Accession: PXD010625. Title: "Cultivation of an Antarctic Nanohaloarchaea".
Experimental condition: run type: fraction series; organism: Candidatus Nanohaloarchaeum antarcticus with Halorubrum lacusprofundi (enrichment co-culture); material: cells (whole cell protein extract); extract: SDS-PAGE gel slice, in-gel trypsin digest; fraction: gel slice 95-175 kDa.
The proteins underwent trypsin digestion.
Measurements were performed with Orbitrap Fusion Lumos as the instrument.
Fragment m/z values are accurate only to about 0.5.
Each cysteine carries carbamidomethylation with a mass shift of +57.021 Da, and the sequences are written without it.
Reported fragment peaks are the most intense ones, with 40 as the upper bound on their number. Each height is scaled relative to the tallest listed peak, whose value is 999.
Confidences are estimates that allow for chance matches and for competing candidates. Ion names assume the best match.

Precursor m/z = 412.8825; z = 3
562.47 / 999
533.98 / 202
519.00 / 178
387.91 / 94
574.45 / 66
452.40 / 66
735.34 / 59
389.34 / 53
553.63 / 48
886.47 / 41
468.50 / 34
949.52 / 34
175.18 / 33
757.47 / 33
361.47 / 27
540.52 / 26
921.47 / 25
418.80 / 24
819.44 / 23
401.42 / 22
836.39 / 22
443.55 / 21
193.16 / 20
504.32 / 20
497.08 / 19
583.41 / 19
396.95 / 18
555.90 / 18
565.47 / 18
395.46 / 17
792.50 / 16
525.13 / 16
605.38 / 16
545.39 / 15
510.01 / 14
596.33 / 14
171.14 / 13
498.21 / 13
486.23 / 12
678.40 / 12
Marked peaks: y(1) at 175.18, y(3) at 389.34, y(6)++ at 387.91, y(7)++ at 452.40, y(8)++ at 533.98, y(9)++ at 562.47, b(8) at 949.52, y(6)-NH3 at 757.47, y(7)-NH3 at 886.47
Candidate: LGYENRDTIR (0.99)
Modified residues: none
Elemental formula: C52H85N17O18
Explained intensity: 64%
Backbone bonds with an ion: 7 of 9
Observed mass: 1235.626 Da